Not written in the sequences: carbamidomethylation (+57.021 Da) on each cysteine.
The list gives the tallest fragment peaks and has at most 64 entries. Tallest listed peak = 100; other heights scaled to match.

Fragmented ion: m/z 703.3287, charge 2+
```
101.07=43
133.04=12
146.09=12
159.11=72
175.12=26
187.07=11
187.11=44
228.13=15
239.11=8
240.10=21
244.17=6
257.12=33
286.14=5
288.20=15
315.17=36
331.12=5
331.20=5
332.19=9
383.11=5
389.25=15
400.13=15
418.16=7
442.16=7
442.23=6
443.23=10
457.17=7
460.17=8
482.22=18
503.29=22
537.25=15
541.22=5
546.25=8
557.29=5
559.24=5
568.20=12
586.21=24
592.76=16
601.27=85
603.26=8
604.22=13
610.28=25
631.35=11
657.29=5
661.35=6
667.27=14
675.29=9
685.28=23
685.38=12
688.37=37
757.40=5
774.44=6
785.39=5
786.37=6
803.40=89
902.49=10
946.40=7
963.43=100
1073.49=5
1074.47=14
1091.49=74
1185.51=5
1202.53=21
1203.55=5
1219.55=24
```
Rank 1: SVQQCN[Deamidated]GQNTLR (prob. 99%)
PTMs: deamidation on N6
Formula: C54H92N20O22S
Theoretical neutral mass: 1404.6416 Da
Error: +0.9 ppm
Intensity explained: 74%
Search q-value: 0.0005
Source protein: Zinc finger protein 614 (ZNF614, Q8N883)
Position in protein: 100-111
Organism: Homo sapiens
Stretches of unproven order: S1-V2
Peak assignments:
imm Q	101.07
imm C(cam)	133.04
a2	159.11
y1	175.12
b2	187.11
VQ internal	228.13
QQ internal	257.12
y2	288.20
b3	315.17
y3	389.25
b4	443.23
y8++	482.22
y4	503.29
y9-H2O++	537.25
y9++	546.25
y10-H2O++	601.27
b5	603.26
y10++	610.28
y5	631.35
y6	688.37
y7-H2O	785.39
y7-NH3	786.37
y7	803.40
y8-NH3	946.40
y8	963.43
y9-NH3	1074.47
y9	1091.49
y10-NH3	1202.53
y10	1219.55

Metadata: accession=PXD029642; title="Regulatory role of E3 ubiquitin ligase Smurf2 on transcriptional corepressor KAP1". The sample material stems from Homo sapiens. The study asks how the E3 ubiquitin ligase SMURF2 binds, ubiquitinates and regulates the transcriptional corepressor KAP1. FLAG-KAP1 was co-expressed in HEK293T cells with wild-type SMURF2, catalytically inactive SMURF2 (CG) or an empty MYC vector. FLAG-KAP1 complexes were immunoprecipitated and analysed by mass spectrometry to define the KAP1 interactome and its ubiquitination. Sample details: strain: HEK293T; material: cells; genotype: FLAG-KAP1 overexpression. enzyme=trypsin. Acquisition: HCD on Q Exactive.